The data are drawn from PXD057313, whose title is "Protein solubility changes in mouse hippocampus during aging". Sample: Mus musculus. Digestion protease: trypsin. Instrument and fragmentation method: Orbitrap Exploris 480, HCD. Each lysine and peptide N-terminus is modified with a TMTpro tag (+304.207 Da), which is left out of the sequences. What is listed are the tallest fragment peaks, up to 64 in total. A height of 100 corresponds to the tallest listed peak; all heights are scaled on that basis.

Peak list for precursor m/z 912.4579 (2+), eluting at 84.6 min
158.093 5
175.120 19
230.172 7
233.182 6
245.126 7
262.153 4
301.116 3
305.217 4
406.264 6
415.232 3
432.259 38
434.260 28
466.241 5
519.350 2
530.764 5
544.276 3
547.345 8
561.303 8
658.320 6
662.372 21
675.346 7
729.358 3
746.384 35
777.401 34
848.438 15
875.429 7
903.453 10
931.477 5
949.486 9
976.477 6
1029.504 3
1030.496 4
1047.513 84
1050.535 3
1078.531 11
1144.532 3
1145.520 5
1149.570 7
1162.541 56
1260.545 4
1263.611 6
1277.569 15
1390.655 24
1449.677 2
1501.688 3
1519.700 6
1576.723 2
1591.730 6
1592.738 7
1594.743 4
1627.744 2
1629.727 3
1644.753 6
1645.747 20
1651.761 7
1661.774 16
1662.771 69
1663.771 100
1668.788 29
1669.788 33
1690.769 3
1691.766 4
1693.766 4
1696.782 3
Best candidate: ELDDATEANEGLSR
Conf.: 99%
Could also be: n/a
Modified residues: only the fixed ones; Chemical formula: C68[13C]7H123N19[15N]2O31; Monoisotopic mass: 1822.8869 Da; Mass error: +7.8 ppm; Intensity explained: 60%; Cleavages seen: 13 of 13; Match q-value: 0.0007; Protein's organism: Mus musculus
Marked peaks:
158.09  y1-NH3
175.12  y1
245.13  y2-NH3
262.15  y2
301.12  int(NEG)
305.22  tag ion
406.26  a1
415.23  y4-NH3
432.26  y4
434.26  b1
519.35  a2
544.28  y5-NH3
547.35  b2
561.30  y5
658.32  y6-NH3
662.37  b3
675.35  y6
729.36  y7-NH3
746.38  y7
777.40  b4
848.44  b5
875.43  y8
903.45  precursor-H2O^2
931.48  b6-H2O
949.49  b6
976.48  y9
1029.50  y10-H2O
1030.50  y10-NH3
1047.51  y10
1050.54  a7
1078.53  b7
1144.53  y11-H2O
1145.52  y11-NH3
1149.57  b8
1162.54  y11
1260.55  y12-NH3
1263.61  b9
1277.57  y12
1390.66  y13
1449.68  b11